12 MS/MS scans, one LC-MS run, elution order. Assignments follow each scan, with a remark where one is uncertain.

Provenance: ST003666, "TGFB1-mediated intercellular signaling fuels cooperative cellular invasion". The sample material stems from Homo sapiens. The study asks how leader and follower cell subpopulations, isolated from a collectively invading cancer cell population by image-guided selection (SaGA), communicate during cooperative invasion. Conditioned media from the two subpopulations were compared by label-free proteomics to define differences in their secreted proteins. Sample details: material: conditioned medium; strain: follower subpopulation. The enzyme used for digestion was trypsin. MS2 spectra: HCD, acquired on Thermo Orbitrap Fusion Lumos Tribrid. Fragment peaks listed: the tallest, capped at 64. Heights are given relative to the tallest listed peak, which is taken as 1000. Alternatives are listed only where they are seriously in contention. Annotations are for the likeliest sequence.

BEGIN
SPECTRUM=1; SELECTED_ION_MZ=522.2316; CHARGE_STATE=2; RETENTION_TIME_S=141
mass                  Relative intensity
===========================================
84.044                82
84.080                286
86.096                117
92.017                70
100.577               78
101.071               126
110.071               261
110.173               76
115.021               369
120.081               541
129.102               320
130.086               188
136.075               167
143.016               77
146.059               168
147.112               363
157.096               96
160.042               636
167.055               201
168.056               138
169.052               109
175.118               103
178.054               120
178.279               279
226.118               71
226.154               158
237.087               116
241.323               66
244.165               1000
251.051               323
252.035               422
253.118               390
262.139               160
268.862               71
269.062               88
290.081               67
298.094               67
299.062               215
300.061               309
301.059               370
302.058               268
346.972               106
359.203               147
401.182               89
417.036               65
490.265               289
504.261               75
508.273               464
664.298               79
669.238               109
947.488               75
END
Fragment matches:
147.11  y1 +K
262.14  y2 +D
504.26  y4 +EI
664.30  y5 +C(+57.02)
401.18  y6 2+ +H
669.24  b6
129.10  y1-H2O
130.09  y1-NH3
84.04  imm(E-H2O)
84.08  imm(K-NH3)
86.10  imm(L/I)
101.07  imm(Q)
110.07  imm(H)
Candidate: GGQHC(+57.02)EIDK
Confidence: 0.90
Other contenders: n/a

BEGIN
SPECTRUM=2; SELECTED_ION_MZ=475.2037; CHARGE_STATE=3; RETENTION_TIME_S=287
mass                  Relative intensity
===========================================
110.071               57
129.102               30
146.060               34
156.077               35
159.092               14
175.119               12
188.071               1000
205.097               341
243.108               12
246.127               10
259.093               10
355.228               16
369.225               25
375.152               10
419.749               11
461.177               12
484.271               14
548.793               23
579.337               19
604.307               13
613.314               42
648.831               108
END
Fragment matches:
156.08  y1 +H
243.11  y2 +S
375.15  b7 2+
461.18  b9 2+ +GD
110.07  imm(H)
Candidate: DGHQSSHGDIFSH
Confidence: 0.85
Other contenders: something else [0.15]

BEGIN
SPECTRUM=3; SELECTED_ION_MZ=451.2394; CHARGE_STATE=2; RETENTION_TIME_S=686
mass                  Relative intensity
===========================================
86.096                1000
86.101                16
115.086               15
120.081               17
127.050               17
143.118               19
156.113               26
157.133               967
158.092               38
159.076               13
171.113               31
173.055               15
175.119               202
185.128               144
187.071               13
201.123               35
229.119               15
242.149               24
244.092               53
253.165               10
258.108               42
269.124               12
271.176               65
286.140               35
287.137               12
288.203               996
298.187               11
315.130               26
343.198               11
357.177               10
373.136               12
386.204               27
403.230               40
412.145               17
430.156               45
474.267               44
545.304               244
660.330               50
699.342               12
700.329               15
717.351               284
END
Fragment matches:
175.12  y1 +R
288.20  y2 +I
403.23  y3 +D
474.27  y4 +A
545.30  y5 +A
660.33  y6 +D
717.35  y7 +G
185.13  b2 +AL
242.15  b3 +G
357.18  b4 +D
158.09  y1-NH3
271.18  y2-NH3
386.20  y3-NH3
699.34  y7-H2O
700.33  y7-NH3
157.13  a2
143.12  internal LG-CO
159.08  internal DA-CO
171.11  internal LG
173.06  internal GD
187.07  internal DA
201.12  internal DI-CO
229.12  internal DI
244.09  internal GDA
258.11  internal DAA
286.14  internal LGD
315.13  internal GDAA
373.14  internal DAAD
86.10  imm(L/I)
Candidate: ALGDAADIR
Confidence: 0.99
Other contenders: n/a

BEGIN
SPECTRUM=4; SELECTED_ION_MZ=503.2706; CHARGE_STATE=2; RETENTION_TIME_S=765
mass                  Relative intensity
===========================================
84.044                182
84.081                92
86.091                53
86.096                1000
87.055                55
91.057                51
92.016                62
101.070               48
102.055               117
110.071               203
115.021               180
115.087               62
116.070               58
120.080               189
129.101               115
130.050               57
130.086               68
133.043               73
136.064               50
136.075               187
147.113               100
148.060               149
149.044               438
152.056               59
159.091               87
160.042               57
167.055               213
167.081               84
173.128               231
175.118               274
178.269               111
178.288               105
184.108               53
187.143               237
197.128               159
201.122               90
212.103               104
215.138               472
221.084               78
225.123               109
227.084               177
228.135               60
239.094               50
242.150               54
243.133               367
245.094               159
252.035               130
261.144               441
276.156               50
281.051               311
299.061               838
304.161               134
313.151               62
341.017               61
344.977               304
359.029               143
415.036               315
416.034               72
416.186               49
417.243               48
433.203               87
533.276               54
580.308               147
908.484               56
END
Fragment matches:
175.12  y1 +R
304.16  y2 +E
417.24  y3 +I
580.31  y4 +Y
908.48  y7 +NTI
212.10  b2 +PN
313.15  b3 +T
184.11  a2
84.04  imm(E-H2O)
86.10  imm(L/I)
87.06  imm(N)
102.06  imm(E)
136.08  imm(Y)
Candidate: PNTIYIER
Confidence: 0.90
Other contenders: n/a

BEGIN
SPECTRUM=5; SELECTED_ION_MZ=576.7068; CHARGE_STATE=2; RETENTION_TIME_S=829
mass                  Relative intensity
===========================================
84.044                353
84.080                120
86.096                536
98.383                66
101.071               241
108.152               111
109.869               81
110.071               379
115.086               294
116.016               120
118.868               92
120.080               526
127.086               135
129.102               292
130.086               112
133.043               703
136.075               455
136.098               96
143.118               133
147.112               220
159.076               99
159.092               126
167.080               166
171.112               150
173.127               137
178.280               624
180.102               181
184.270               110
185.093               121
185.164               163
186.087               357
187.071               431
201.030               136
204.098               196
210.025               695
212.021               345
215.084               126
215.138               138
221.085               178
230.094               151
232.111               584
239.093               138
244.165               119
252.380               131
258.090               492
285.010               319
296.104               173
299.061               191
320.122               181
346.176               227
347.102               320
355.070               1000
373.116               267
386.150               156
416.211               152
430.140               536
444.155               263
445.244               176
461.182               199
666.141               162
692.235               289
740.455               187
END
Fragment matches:
204.10  y2 +QG
461.18  y4 +PC(+57.02)
320.12  b3 +FDG
692.24  b6 +PC(+57.02)D
186.09  y2-H2O
187.07  y2-NH3
347.10  y3-NH3
444.16  y4-NH3
84.04  imm(Q-NH3)
101.07  imm(Q)
120.08  imm(F)
133.04  imm(C(cam))
Candidate: FDGPC(+57.02)DPC(+57.02)QG
Confidence: 0.60
Other contenders: something else [0.40]

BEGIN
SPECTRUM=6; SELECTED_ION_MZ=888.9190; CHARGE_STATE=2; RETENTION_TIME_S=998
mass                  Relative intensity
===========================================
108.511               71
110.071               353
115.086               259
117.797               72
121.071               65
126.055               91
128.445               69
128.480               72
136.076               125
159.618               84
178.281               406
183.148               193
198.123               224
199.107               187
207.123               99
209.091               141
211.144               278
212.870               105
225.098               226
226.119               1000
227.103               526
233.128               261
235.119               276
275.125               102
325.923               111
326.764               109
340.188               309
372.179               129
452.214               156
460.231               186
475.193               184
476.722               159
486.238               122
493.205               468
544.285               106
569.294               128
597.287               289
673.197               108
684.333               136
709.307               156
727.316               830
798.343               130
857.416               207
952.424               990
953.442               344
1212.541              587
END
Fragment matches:
493.21  y4
727.32  y6 +PH
798.34  y7 +A
952.42  y9 +PG
476.72  y9 2+
1212.54  y11 +PY
211.14  b2 +LP
340.19  b3 +E
475.19  y4-H2O
709.31  y6-H2O
183.15  a2
198.12  internal PQ-CO
199.11  internal PE-CO
207.12  internal PH-CO
209.09  internal PE-H2O
225.10  internal HS
226.12  internal PQ
227.10  internal PE
235.12  internal PH
275.13  internal HH
372.18  internal PHH
452.21  internal PEPQ
460.23  internal PGAPH
486.24  internal PQPY
597.29  internal PGAPHH
110.07  imm(H)
136.08  imm(Y)
Candidate: LPEPQPYPGAPHHSSY
Confidence: 0.90
Other contenders: n/a

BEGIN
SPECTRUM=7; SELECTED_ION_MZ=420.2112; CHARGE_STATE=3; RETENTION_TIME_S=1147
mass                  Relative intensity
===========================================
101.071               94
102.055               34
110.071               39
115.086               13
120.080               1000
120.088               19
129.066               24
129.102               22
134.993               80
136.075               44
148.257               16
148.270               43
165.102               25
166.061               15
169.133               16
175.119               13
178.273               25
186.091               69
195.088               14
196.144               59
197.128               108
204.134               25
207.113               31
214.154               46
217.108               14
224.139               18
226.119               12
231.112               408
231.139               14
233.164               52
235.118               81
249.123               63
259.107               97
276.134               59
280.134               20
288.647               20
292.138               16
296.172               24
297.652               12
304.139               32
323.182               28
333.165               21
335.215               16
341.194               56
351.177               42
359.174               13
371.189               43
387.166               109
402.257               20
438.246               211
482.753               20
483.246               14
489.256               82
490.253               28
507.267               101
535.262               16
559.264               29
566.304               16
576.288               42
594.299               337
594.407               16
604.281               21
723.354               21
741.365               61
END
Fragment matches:
204.13  y2 +GK
341.19  y3 +H
438.25  y4 +P
507.27  y5 +S(-18.01)
594.30  y6 +S
297.65  y6 2+
741.37  y7 +F
371.19  y7 2+
129.10  y1-H2O
323.18  y3-H2O
489.26  y5-H2O
576.29  y6-H2O
288.65  y6-H2O 2+
723.35  y7-H2O
482.75  y9-H2O 2+
483.25  y9-NH3 2+
259.11  b2-H2O
387.17  b3-H2O
102.06  a1
249.12  a2
195.09  internal HG
235.12  internal PH
276.13  internal FQ
292.14  internal PHG
304.14  internal S(-18.01)PH
101.07  imm(Q)
110.07  imm(H)
120.08  imm(F)
Candidate: EFQLFSS(-18.01)PHGK
Confidence: 0.90
Other contenders: n/a

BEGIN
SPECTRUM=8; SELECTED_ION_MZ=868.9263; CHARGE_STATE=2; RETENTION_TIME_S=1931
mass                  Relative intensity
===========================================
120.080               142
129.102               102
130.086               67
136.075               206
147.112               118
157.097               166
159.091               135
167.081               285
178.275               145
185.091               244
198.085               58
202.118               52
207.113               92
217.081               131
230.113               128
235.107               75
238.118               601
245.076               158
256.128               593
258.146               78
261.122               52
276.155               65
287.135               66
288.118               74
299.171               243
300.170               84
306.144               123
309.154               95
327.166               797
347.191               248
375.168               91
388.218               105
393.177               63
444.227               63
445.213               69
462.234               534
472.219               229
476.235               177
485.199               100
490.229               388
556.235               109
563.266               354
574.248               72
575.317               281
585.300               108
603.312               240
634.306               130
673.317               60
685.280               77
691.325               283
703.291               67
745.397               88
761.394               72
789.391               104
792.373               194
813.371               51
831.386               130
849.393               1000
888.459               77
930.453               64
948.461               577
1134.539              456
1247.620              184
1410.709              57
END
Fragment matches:
147.11  y1 +K
276.16  y2 +E
347.19  y3 +A
476.24  y4 +E
563.27  y5 +S
634.31  y6 +A
691.33  y7 +G
792.37  y8 +T
849.39  y9 +G
948.46  y10 +V
1134.54  y11 +W
1247.62  y12 +L
185.09  b2 +PS
256.13  b3 +A
327.17  b4 +A
490.23  b5 +Y
603.31  b6 +L
789.39  b7 +W
888.46  b8 +V
129.10  y1-H2O
130.09  y1-NH3
258.15  y2-H2O
673.32  y7-H2O
831.39  y9-H2O
930.45  y10-H2O
167.08  b2-H2O
238.12  b3-H2O
309.15  b4-H2O
472.22  b5-H2O
585.30  b6-H2O
157.10  a2
299.17  a4
462.23  a5
575.32  a6
761.39  a7
207.11  internal AY-CO
217.08  internal SE
230.11  internal SAA
235.11  internal AY
287.14  internal GTGA
288.12  internal ASE
300.17  internal LW
306.14  internal AAY
393.18  internal SAAY
444.23  internal WVGT
136.08  imm(Y)
159.09  imm(W)
Candidate: PSAAYLWVGTGASEAEK
Confidence: 0.99
Other contenders: n/a

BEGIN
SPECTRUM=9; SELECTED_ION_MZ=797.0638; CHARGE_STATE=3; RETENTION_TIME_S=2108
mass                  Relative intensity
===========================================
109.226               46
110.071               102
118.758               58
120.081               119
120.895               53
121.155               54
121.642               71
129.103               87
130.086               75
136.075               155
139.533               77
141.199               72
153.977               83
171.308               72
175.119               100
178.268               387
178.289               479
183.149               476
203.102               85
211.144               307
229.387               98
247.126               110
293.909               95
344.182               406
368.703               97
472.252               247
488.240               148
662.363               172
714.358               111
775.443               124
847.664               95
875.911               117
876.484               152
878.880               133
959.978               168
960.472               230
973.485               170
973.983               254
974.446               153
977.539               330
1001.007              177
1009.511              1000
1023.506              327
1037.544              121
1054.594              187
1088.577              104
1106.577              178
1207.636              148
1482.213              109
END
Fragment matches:
247.13  y2 +ID
344.18  y3 +P
1054.59  y10
488.24  b4
875.91  b15 2+
973.98  b17 2+ +PV
1023.51  b18 2+ +V
1037.54  y10-NH3
714.36  b6-H2O
203.10  a2
120.08  imm(F)
Candidate: ETTRPFSNEC(+57.02)LGTTRPVVPID
Confidence: 0.90
Other contenders: n/a

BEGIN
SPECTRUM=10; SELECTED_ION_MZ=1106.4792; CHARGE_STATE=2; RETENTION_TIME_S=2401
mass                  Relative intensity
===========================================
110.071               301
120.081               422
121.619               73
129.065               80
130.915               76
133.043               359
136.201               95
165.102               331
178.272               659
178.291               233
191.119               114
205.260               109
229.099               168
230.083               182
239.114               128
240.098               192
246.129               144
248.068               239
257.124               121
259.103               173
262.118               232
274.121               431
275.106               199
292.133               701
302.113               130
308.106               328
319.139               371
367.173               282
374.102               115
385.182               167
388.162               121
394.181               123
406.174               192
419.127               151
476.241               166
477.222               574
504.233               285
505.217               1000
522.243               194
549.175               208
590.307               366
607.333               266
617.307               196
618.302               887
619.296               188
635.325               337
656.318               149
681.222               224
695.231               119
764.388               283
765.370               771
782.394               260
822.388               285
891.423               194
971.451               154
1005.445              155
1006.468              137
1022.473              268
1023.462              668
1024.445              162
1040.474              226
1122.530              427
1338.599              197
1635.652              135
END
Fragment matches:
292.13  y2 +C(+57.02)L
257.12  b2 +QQ
385.18  b3 +Q
522.24  b4 +H
635.33  b5 +L
782.39  b6 +F
274.12  y2-H2O
239.11  b2-H2O
240.10  b2-NH3
367.17  b3-H2O
504.23  b4-H2O
505.22  b4-NH3
617.31  b5-H2O
618.30  b5-NH3
764.39  b6-H2O
765.37  b6-NH3
822.39  b7-NH3
1022.47  b9-H2O
1023.46  b9-NH3
1122.53  b10-NH3
1338.60  b12-NH3
607.33  a5
248.07  internal C(+57.02)S
259.10  internal GSN
262.12  internal NF
308.11  internal FC(+57.02)
319.14  internal GNF
394.18  internal QQH
406.17  internal FGSN
110.07  imm(H)
120.08  imm(F)
133.04  imm(C(cam))
Candidate: QQQHLFGSNVTDC(+57.02)SGNFC(+57.02)L
Confidence: 0.90
Other contenders: n/a

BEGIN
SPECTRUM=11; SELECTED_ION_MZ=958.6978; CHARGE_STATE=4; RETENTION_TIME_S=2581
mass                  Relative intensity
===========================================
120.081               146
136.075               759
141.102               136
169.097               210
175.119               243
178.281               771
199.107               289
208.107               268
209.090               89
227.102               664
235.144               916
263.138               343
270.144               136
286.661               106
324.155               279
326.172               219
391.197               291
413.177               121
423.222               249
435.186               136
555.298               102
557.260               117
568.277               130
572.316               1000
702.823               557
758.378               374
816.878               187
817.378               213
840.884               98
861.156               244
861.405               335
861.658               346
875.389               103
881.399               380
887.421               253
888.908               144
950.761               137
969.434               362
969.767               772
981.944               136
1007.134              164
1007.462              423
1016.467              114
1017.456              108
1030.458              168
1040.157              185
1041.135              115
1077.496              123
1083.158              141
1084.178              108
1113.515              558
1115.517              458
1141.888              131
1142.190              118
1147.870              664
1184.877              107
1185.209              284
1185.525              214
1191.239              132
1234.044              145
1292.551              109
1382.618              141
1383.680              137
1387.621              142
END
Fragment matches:
175.12  y1 +R
572.32  y5
286.66  y5 2+
758.38  y7 +GE
887.42  y8 +E
1016.47  y9 +E
1113.52  y10 +P
557.26  y10 2+
816.88  y15 2+
881.40  y16 2+ +E
969.43  y26 3+
1007.13  y27 3+ +I
1040.16  y28 3+ +V
1083.16  y29 3+ +E
1115.52  y30 3+ +P
1147.87  y31 3+ +P
861.16  y31 4+
263.14  b2 +YV
391.20  b3 +Q
568.28  b5-NH3
235.14  a2
141.10  internal PA-CO
169.10  internal PA
199.11  internal TP
209.09  internal PE-H2O
227.10  internal PE
270.14  internal PAT
324.16  internal PPE
326.17  internal PEV
423.22  internal PPEV
120.08  imm(F)
136.08  imm(Y)
817.38  y15 2+ 13C
861.41  y31 4+ 13C
861.66  y31 4+ 13C2
969.77  y26 3+ 13C
1007.46  y27 3+ 13C
Candidate: YVQPPEVIGPMRPEQFSDEVEPATPEEGEPATQR, carrying a sodium ion in place of a proton (+21.982 Da) at an undetermined site
Confidence: 0.40
Other contenders: something else [0.60]

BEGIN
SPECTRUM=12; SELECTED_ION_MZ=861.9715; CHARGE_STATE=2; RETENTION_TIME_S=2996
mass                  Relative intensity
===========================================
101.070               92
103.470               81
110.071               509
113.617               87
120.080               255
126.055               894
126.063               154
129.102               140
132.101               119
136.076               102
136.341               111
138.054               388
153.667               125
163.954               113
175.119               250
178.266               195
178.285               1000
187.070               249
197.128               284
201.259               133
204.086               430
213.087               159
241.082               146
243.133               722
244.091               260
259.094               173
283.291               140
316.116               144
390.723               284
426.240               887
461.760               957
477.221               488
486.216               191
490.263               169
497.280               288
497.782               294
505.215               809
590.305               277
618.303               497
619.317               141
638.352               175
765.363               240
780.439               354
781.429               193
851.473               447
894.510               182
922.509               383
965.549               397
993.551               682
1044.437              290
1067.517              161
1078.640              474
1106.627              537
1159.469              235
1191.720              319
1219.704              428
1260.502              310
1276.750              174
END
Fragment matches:
132.10  y1 +I
638.35  b6
780.44  b8 +AA
851.47  b9 +A
426.24  b9 2+
922.51  b10 +A
461.76  b10 2+
993.55  b11 +A
497.28  b11 2+
1106.63  b12 +L
1219.70  b13 +L
1276.75  b14 +G
243.13  y2-H2O
486.22  y5-H2O
894.51  a10
965.55  a11
1078.64  a12
1191.72  a13
244.09  internal GGE
316.12  internal GEE
497.78  b11 2+ 13C
Candidate: ALREPAAAAAALLGGEEI
Confidence: 0.99
Other contenders: n/a